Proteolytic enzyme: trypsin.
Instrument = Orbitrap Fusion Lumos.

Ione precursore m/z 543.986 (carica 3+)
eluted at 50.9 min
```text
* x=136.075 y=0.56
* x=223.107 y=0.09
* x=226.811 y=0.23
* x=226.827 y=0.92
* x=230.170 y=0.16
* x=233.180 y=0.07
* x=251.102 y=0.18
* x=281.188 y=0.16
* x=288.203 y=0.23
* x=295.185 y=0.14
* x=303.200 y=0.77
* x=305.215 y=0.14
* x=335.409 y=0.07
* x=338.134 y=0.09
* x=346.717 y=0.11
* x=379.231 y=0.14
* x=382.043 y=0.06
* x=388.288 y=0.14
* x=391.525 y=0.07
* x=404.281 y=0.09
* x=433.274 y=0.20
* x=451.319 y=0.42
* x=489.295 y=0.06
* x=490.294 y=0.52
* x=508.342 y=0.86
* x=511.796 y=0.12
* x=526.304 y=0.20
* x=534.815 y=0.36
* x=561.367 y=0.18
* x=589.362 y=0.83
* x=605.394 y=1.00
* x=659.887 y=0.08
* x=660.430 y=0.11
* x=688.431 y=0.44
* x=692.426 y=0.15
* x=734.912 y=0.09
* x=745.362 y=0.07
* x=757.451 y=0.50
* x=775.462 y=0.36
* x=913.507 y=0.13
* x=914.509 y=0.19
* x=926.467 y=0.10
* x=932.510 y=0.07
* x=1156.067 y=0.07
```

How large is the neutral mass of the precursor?
Taking the proton mass 1.00728 off the m/z and then multiplying by 3 gives 1628.936 Da.

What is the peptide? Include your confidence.
[TMTpro]-QGVVSYSPGK[TMTpro], confident

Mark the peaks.
136.075 -> Imm-Y, 223.107 -> int(SY-28), 251.102 -> int(SY), 303.200 -> y3(2+), 305.215 -> tag ion, 338.134 -> int(SYS), 346.717 -> y4(2+), 433.274 -> b1, 451.319 -> y1, 490.294 -> b2, 508.342 -> y2, 561.367 -> a3, 589.362 -> b3, 605.394 -> y3, 688.431 -> b4, 692.426 -> y4, 757.451 -> b5-18, 775.462 -> b5

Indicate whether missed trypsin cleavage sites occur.
None.

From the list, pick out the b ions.
b1, b2, b3, b4 and b5.

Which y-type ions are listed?
y1, y2, y3 and y4.

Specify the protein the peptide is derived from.
General secretion pathway protein C (gspC, Q6MMM7), residues 130 to 139.